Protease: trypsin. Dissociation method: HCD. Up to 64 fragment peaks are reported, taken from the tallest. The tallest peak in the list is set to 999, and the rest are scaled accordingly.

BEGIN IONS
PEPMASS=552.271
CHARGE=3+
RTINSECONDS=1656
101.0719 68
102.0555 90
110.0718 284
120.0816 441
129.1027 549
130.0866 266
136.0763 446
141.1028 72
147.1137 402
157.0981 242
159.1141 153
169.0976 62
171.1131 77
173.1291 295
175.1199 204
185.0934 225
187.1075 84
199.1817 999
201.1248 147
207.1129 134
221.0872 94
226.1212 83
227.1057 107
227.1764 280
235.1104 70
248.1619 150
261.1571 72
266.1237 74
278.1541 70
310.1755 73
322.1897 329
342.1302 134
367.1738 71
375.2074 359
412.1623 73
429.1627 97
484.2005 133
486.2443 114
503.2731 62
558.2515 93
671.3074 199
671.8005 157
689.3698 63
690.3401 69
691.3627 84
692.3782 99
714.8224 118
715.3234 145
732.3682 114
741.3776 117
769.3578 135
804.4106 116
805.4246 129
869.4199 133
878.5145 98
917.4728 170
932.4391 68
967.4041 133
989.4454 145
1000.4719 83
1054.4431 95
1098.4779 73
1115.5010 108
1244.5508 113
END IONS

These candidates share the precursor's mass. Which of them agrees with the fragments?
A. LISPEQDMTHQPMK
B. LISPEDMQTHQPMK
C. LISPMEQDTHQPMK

Option B, LISPEDMQTHQPMK. b and y ions with a match: 11 for A, 13 for B and 9 for C.

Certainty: near certain
Fragment assignments: y1+ 147.1137 | y2+ 278.1541 | y3+ 375.2074 | y4+ 503.2731 | y6+ 741.3776 | y7+ 869.4199 | y8+ 1000.4719 | y9+ 1115.5010 | y9++ 558.2515 | y10+ 1244.5508 | y11++ 671.3074 | y12++ 714.8224 | b2+ 227.1764 | y1-H2O+ 129.1027 | y1-NH3+ 130.0866 | y4-NH3+ 486.2443 | y9-NH3+ 1098.4779 | a2+ 199.1817 | int PED 342.1302 | int QTH 367.1738 | int SPED 429.1627 | immonium Q 101.0719 | immonium E 102.0555 | immonium H 110.0718 | y12++ iso1 715.3234